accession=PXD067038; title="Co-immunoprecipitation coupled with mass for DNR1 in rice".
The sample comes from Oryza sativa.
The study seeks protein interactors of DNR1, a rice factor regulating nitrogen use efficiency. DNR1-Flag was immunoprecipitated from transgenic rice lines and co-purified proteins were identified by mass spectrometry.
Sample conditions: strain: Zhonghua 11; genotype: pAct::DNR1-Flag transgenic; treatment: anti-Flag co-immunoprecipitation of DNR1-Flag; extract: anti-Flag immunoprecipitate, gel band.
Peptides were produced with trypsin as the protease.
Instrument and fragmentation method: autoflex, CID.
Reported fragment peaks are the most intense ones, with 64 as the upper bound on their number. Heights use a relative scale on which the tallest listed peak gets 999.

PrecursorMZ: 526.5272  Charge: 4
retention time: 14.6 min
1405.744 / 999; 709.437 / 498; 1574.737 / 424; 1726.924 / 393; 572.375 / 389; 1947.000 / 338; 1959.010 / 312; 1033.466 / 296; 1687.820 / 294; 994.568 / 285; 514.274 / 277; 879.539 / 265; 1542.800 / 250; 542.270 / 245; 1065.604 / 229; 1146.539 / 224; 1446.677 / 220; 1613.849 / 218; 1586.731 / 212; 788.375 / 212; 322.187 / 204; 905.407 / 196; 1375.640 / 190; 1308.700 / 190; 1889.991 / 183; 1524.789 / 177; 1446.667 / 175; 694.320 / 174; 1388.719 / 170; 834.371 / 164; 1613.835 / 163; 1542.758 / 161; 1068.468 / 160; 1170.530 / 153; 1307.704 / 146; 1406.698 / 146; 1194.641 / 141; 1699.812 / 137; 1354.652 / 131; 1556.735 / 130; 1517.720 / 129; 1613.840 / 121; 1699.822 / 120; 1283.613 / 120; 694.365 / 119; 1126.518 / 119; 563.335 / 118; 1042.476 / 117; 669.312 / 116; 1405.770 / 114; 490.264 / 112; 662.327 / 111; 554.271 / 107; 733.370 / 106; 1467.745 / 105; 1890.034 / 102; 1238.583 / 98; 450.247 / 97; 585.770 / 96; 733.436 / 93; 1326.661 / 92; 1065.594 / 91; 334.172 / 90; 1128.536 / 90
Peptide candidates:
- [Carbamidomethyl]-VGYIAHPNEADGLHAQLLK (65%)
- VGYIAH[Carbamidomethyl]PNEADGLHAQLLK (10%)
The doubt is over which residue is modified.
Measured neutral mass: 2102.080 Da
Peak assignments under the best match: 322.187 [internal IAH] | 450.247 [internal LHAQ] | 490.264 [b4] | 572.375 [y5] | 694.365 [y13-H2O^2] | 709.437 [y6] | 879.539 [y8] | 994.568 [y9] | 1065.604 [y10] | 1194.641 [y11] | 1308.700 [y12] | 1388.719 [y13-NH3] | 1405.744 [y13] | 1524.789 [y14-H2O] | 1542.800 [y14] | 1613.840 [y15] | 1726.924 [y16] | 1889.991 [y17] | 1947.000 [y18]